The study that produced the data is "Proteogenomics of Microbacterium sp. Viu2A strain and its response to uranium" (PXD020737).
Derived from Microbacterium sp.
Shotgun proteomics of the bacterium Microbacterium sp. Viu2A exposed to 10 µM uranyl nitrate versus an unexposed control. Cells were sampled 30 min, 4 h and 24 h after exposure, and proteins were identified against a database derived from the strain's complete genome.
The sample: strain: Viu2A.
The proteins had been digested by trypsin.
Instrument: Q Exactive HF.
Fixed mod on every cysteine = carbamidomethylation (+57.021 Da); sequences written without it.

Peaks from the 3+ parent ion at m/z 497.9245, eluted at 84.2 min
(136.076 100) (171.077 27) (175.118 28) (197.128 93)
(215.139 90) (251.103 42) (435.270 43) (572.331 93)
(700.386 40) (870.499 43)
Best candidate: ELTDYGIQHFLR (prob. 90%)
PTMs: none
Error: -0.1 ppm
Share of listed intensity explained: 73%
Cleavages seen: 5 of 11
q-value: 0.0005
Assigned peaks:
(136.076 100)(immonium Y) (171.077 27)(?) (175.118 28)(y1) (197.128 93)(?)
(215.139 90)(a2) (251.103 42)(?) (435.270 43)(y3) (572.331 93)(y4)
(700.386 40)(y5) (870.499 43)(y7)